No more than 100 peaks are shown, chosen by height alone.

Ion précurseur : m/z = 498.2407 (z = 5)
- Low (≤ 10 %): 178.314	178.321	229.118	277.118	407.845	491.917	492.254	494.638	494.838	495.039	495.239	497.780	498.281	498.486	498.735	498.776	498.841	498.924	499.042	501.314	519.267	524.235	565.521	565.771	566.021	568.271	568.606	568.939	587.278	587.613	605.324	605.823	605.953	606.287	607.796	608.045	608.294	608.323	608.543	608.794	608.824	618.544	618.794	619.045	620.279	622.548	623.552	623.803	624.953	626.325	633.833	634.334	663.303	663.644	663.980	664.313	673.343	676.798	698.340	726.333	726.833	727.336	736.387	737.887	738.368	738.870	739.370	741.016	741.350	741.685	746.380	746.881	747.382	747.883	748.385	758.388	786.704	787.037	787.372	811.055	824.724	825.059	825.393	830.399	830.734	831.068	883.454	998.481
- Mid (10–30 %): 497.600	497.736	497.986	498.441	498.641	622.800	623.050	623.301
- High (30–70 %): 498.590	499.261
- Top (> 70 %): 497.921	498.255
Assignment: DLVRDEGFC[Carbamidomethyl]EGGVNIHYLEHK
Chance of being right: 0.99
Next best: none
Modified residues: carbamidomethylation on C9; Elemental formula: C108H163N31O35S; Monoisotopic mass: 2486.1649 Da; Precursor mass error: +0.9 ppm; Backbone bonds with an ion: 12 of 20; Order taken from the database: D1-L2, V3-R4, F8-E10, N14-H16, Y17-E19
Assignments: b2 = 229.118 | parent-H2O⁵⁺ = 494.638 | parent-NH3⁵⁺ = 494.838 | parent-NH3⁵⁺ M+1 = 495.039 | parent-NH3⁵⁺ M+2 = 495.239 | c4 = 501.314 | z8²⁺ = 519.267 | y14³⁺ = 568.271 | y14³⁺ M+1 = 568.606 | y14³⁺ M+2 = 568.939 | y15³⁺ = 587.278 | y15³⁺ M+1 = 587.613 | y10²⁺ = 605.324 | y10²⁺ M+1 = 605.823 | c16³⁺ = 605.953 | c16³⁺ M+1 = 606.287 | parent⁴⁺ = 622.548 | z16³⁺ = 624.953 | y11²⁺ = 633.833 | y11²⁺ M+1 = 634.334 | z5 = 673.343 | c12²⁺ = 676.798 | c13²⁺ = 726.333 | c13²⁺ M+1 = 726.833 | c13²⁺ M+2 = 727.336 | c19³⁺ = 741.016 | c19³⁺ M+1 = 741.350 | c19³⁺ M+2 = 741.685 | c20³⁺ = 786.704 | c20³⁺ M+1 = 787.037 | c20³⁺ M+2 = 787.372

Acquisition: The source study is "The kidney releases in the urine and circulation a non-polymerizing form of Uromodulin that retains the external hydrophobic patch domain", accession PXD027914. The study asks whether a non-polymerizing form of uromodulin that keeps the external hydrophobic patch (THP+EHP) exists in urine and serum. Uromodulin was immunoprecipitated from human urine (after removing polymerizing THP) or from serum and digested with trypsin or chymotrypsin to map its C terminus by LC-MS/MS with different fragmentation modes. Recorded for this sample: organism: Homo sapiens; method: Orbitrap Fusion Lumos, trypsin digest, EThcD. Digestion of the proteins employed trypsin. Note that fragmentation was by EThcD.